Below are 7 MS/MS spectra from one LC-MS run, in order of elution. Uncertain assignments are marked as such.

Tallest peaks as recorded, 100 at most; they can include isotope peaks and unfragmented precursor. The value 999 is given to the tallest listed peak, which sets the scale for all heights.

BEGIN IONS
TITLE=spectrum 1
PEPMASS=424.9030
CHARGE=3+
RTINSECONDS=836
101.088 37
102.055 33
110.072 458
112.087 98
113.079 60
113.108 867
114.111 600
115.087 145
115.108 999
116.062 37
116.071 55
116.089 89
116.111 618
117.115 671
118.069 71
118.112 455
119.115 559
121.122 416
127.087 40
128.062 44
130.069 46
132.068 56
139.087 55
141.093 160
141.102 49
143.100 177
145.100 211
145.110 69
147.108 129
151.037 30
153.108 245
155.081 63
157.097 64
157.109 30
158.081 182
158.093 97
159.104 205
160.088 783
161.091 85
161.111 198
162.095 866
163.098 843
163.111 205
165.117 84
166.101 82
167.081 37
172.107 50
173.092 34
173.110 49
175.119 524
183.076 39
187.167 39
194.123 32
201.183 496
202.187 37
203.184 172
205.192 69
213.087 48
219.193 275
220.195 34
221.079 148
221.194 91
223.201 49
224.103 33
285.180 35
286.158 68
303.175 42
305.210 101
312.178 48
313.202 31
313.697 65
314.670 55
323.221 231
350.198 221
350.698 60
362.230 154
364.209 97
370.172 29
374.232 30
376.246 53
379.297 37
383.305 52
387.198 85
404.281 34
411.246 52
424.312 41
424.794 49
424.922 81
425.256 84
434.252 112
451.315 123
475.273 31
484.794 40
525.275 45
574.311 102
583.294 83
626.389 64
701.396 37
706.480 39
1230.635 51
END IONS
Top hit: unknown

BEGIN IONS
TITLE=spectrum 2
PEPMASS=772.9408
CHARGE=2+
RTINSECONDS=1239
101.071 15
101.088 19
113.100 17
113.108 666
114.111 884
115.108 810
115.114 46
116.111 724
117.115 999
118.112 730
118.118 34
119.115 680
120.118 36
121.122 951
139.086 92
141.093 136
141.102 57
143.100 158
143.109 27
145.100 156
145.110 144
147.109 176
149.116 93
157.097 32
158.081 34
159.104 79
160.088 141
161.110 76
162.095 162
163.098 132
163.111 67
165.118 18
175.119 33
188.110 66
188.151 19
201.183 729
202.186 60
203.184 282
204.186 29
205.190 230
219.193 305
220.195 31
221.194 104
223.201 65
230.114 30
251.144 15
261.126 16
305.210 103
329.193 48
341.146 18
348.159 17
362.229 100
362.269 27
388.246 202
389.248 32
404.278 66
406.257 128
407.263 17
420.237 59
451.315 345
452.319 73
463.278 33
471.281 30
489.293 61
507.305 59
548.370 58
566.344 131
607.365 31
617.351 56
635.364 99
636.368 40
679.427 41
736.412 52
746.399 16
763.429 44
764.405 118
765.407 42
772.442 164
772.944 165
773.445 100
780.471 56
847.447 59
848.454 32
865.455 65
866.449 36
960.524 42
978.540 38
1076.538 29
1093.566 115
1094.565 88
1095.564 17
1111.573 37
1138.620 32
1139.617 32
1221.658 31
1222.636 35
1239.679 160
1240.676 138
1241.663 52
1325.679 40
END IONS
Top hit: (+304.21)-TTQETIDK(+304.21) picked at isotope +1 (99%)
Intensity explained: 64%
Fragment matches: 101.07: Imm-Q, 113.11: reporter ion, 114.11: reporter ion, 115.11: reporter ion, 115.11: reporter ion, 116.11: reporter ion, 117.12: reporter ion, 118.11: reporter ion, 118.12: reporter ion, 119.12: reporter ion, 120.12: reporter ion, 121.12: reporter ion, 305.21: intact tag, 406.26: b1+, 407.26: b1+ isotope, 451.32: y1+, 452.32: y1+ isotope, 489.29: b2-H2O+, 507.31: b2+, 566.34: y2+, 607.37: a3+, 617.35: b3-H2O+, 635.36: b3+, 636.37: b3+ isotope, 679.43: y3+, 736.41: a4+, 746.40: b4-H2O+, 763.43: parent-H2O++, 764.41: b4+, 765.41: b4+ isotope, 772.44: parent++, 772.94: parent++ isotope, 773.45: parent++ 2nd isotope, 780.47: y4+, 847.45: b5-H2O+, 848.45: b5-H2O+ isotope, 865.46: b5+, 960.52: b6-H2O+, 978.54: b6+, 1076.54: b7-NH3+, 1093.57: b7+, 1094.57: b7+ isotope, 1095.56: b7+ 2nd isotope, 1138.62: y7+, 1139.62: y7+ isotope

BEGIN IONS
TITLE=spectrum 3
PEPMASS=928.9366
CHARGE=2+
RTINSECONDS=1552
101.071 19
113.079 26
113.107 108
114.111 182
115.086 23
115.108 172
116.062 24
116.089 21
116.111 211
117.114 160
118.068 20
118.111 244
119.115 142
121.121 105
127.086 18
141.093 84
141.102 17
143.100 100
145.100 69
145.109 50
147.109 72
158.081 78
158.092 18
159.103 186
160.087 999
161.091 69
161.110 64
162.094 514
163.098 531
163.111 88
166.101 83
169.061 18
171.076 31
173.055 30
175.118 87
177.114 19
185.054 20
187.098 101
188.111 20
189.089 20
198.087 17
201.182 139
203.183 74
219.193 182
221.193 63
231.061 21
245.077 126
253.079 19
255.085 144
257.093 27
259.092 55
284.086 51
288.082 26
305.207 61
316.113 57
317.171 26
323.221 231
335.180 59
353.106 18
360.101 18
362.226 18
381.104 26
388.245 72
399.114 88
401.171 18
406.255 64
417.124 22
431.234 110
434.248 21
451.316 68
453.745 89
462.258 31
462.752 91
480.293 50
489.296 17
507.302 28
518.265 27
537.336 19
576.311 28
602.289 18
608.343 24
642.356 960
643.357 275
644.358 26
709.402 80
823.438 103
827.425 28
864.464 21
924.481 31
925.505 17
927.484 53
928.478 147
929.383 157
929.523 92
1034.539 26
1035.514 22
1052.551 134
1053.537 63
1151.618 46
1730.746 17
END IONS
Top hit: (+304.21)-TTTTNTQVEGDDEAA (85%)
Precursor error: -0.2 ppm; Intensity explained: 21%
Fragment matches: 101.07: Imm-Q, 113.11: reporter ion, 114.11: reporter ion, 115.11: reporter ion, 116.11: reporter ion, 117.11: reporter ion, 118.11: reporter ion, 119.12: reporter ion, 121.12: reporter ion, 305.21: intact tag, 406.26: b1+, 489.30: b2-H2O+, 507.30: b2+, 608.34: b3+, 709.40: b4+, 823.44: b5+, 924.48: b6+, 1034.54: b7-H2O+, 1035.51: b7-NH3+, 1052.55: b7+, 1151.62: b8+

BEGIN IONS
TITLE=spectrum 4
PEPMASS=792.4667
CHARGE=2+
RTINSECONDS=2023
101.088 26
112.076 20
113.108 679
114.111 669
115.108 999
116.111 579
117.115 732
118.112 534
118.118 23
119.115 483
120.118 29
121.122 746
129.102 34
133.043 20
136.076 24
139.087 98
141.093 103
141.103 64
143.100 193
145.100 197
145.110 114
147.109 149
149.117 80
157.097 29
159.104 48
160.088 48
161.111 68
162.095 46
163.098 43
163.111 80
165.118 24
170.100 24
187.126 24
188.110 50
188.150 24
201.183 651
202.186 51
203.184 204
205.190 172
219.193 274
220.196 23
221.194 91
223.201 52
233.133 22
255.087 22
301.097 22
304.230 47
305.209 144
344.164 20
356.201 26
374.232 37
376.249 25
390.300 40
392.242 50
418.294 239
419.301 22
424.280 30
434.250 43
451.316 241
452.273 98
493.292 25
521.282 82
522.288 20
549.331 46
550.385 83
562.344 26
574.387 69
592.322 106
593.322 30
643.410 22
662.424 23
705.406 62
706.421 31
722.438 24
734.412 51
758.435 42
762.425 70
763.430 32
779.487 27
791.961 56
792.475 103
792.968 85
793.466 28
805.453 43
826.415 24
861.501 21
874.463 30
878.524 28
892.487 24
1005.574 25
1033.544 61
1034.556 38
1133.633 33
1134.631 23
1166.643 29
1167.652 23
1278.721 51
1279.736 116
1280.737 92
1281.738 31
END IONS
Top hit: (+304.21)-SEALGVGDVK(+304.21) picked at isotope +1 (99%)
Intensity explained: 57%
Fragment matches: 113.11: reporter ion, 114.11: reporter ion, 115.11: reporter ion, 116.11: reporter ion, 117.12: reporter ion, 118.11: reporter ion, 118.12: reporter ion, 119.12: reporter ion, 120.12: reporter ion, 121.12: reporter ion, 305.21: intact tag, 392.24: b1+, 451.32: y1+, 493.29: a2+, 521.28: b2+, 522.29: b2+ isotope, 550.39: y2+, 592.32: b3+, 593.32: b3+ isotope, 705.41: b4+, 722.44: y4+, 762.43: b5+, 763.43: b5+ isotope, 791.96: parent++, 861.50: b6+, 878.52: y6+, 1033.54: b8+, 1034.56: b8+ isotope

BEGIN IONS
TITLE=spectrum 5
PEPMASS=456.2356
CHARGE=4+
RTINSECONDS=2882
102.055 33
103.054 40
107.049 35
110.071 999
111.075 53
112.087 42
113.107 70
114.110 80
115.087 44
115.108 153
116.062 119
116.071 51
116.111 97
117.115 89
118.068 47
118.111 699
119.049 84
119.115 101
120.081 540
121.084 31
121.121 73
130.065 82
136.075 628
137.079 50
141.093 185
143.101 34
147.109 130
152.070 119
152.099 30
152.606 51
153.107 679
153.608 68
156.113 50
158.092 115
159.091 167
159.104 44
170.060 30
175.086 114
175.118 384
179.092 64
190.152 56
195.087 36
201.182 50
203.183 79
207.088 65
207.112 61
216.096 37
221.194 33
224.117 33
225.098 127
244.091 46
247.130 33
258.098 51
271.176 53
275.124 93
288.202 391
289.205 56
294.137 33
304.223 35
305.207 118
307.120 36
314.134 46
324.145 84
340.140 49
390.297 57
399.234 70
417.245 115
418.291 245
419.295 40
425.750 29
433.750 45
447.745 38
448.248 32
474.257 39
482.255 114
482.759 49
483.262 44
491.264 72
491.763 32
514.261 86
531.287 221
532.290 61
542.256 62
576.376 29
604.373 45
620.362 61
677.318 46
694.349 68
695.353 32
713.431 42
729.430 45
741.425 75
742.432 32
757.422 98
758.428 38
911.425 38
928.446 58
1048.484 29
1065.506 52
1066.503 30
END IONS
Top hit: (+304.21)-IWH(+15.99)HSFYNELR (40%); alternatively (+304.21)-IW(+15.99)HHSFYNELR (30%)
The peaks do not settle the modification site.
Fragment matches, assuming the first: 102.06: Imm-E, 110.07: Imm-H, 111.08: Imm-H isotope, 112.09: Imm-R-NH3, 113.11: reporter ion, 114.11: reporter ion, 115.11: reporter ion, 116.11: reporter ion, 117.12: reporter ion, 118.11: reporter ion, 119.12: reporter ion, 121.12: reporter ion, 136.08: Imm-Y, 137.08: Imm-Y isotope, 158.09: y1-NH3+, 159.09: Imm-W, 175.12: y1+, 207.09: int HS-H2O, 216.10: int NE-CO, 225.10: int HS, 244.09: int NE, 271.18: y2-NH3+, 288.20: y2+, 289.21: y2+ isotope, 340.14: int WH(+15.99), 390.30: a1+, 399.23: y3-H2O+, 417.25: y3+, 418.29: b1+, 419.30: b1+ isotope, 447.75: b4++, 448.25: b4++ isotope, 482.26: b5-H2O++, 482.76: b5-H2O++ isotope, 483.26: b5-H2O++ 2nd isotope, 491.26: b5++, 491.76: b5++ isotope, 514.26: y4-NH3+, 531.29: y4+, 532.29: y4+ isotope, 576.38: a2+, 604.37: b2+, 677.32: y5-NH3+, 694.35: y5+, 695.35: y5+ isotope, 729.43: a3+, 757.42: b3+, 758.43: b3+ isotope, 911.43: y7-NH3+, 928.45: y7+, 1048.48: y8-NH3+, 1065.51: y8+, 1066.50: y8+ isotope

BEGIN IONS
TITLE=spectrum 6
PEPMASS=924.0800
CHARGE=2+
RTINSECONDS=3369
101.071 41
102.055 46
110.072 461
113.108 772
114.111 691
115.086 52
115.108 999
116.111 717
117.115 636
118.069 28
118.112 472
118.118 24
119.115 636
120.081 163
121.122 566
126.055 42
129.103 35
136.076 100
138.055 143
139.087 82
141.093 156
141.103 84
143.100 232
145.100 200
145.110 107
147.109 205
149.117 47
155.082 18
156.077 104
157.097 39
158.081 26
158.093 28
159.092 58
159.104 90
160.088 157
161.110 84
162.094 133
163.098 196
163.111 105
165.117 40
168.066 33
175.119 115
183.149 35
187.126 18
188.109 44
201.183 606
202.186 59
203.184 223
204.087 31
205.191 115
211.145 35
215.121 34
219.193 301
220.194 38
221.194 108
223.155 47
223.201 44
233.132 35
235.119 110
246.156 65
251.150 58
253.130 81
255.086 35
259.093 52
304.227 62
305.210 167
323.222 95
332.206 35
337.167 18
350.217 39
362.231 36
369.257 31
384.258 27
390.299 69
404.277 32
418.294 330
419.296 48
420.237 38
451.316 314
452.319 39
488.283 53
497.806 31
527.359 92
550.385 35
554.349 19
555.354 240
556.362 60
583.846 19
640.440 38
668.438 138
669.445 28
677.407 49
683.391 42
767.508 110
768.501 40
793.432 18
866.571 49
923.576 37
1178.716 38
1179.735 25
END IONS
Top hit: (+304.21)-LHIVVSETLVK(+304.21) picked at isotope +1 (99%)
Intensity explained: 58%
Fragment matches: 102.06: Imm-E, 110.07: Imm-H, 113.11: reporter ion, 114.11: reporter ion, 115.11: reporter ion, 116.11: reporter ion, 117.12: reporter ion, 118.11: reporter ion, 118.12: reporter ion, 119.12: reporter ion, 121.12: reporter ion, 305.21: intact tag, 350.22: int HIV, 390.30: a1+, 418.29: b1+, 419.30: b1+ isotope, 451.32: y1+, 452.32: y1+ isotope, 527.36: a2+, 550.39: y2+, 555.35: b2+, 556.36: b2+ isotope, 640.44: a3+, 668.44: b3+, 669.45: b3+ isotope, 767.51: b4+, 866.57: b5+, 923.58: parent++, 1178.72: y8+

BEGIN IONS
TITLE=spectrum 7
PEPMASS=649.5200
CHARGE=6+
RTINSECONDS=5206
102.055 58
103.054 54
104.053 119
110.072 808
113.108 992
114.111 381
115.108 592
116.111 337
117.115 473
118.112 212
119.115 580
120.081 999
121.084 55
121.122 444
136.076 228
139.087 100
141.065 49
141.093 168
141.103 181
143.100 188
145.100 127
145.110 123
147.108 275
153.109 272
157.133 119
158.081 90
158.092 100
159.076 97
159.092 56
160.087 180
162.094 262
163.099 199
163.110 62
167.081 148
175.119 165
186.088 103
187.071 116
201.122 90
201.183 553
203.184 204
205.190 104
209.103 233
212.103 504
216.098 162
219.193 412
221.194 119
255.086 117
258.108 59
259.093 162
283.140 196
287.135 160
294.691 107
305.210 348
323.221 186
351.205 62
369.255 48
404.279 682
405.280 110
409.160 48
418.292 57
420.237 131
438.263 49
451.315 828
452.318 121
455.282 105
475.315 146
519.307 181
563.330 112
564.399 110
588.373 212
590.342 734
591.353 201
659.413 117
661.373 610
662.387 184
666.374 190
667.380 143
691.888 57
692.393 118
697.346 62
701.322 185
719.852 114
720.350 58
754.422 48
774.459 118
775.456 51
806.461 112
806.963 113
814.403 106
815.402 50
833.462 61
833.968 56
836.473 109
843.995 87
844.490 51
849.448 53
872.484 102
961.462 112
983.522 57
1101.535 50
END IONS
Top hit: (+304.21)-VADALTNAVAHVDDM(+15.99)PNALSALSDLHAHK(+304.21)LR picked at isotope +2 (35%); alternatively (+304.21)-VADALTNAVAHVDDMP(+15.99)NALSALSDLHAHK(+304.21)LR picked at isotope +2 (15%)
The peaks do not settle the modification site.
Fragment matches, assuming the first: 104.05: Imm-M, 110.07: Imm-H, 113.11: reporter ion, 114.11: reporter ion, 115.11: reporter ion, 116.11: reporter ion, 117.12: reporter ion, 118.11: reporter ion, 119.12: reporter ion, 121.12: reporter ion, 158.09: y1-NH3+, 175.12: y1+, 258.11: int ADA, 283.14: int PNA, 287.14: int TNA, 305.21: intact tag, 404.28: b1+, 405.28: b1+ isotope, 475.32: b2+, 590.34: b3+, 661.37: b4+, 774.46: b5+, 775.46: b5+ isotope

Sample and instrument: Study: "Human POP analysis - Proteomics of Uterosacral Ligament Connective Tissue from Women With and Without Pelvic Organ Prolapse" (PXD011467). Sample organism: Homo sapiens. Sample conditions: material: uterosacral ligament connective tissue. The protease here was trypsin. MS instrument: Q Exactive.